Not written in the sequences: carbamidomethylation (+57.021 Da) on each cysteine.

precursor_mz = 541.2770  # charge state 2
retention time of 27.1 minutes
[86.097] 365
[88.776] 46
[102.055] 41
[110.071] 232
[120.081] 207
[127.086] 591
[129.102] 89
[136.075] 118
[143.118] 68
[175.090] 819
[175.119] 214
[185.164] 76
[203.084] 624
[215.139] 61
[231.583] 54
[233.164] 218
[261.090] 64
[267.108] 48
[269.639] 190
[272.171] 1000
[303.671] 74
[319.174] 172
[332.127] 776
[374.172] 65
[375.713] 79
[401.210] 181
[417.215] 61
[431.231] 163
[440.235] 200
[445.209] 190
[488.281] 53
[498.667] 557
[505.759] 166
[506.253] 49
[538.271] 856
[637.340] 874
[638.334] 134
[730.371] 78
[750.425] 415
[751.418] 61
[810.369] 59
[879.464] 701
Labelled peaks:
m/z 175.119: y1
m/z 272.171: y2
m/z 401.210: y3
m/z 538.271: y4
m/z 269.639: y4²⁺
m/z 637.340: y5
m/z 319.174: y5²⁺
m/z 750.425: y6
m/z 375.713: y6²⁺
m/z 879.464: y7
m/z 440.235: y7²⁺
m/z 505.759: y8²⁺
m/z 203.084: b2
m/z 332.127: b3
m/z 445.209: b4
m/z 810.369: b7
m/z 431.231: y7-H2O²⁺
m/z 175.090: a2
m/z 417.215: a4
m/z 261.090: int(ME)
m/z 267.108: int(HE)
m/z 374.172: int(MEI)
m/z 86.097: L/I immonium
m/z 102.055: E immonium
m/z 110.071: H immonium
Proposed peptides: {"AMEIVHEPR": 0.99}
Modifications: none
Chemical formula: C46H76N14O14S
Mass error: +0.8 ppm
Explained intensity: 77%
Bond coverage: 8 of 8
Order not fixed by the main ion series: none

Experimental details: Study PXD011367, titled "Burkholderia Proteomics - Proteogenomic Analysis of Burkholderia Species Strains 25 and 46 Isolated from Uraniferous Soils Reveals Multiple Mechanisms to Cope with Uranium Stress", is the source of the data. The sample material stems from Burkholderia sp. H5.7(2011). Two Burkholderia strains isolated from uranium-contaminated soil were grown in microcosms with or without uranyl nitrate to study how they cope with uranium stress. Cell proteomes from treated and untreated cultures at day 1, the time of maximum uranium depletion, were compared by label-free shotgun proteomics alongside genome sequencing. Sample details: strain: SRS-46; genome: SAMN08567954; material: cells; treatment: untreated (no uranium); dose: 0 µM uranium; time: 1 day; medium: 4 M medium with 0.04% yeast extract. Proteolysis was carried out with trypsin. Source instrument: Q Exactive.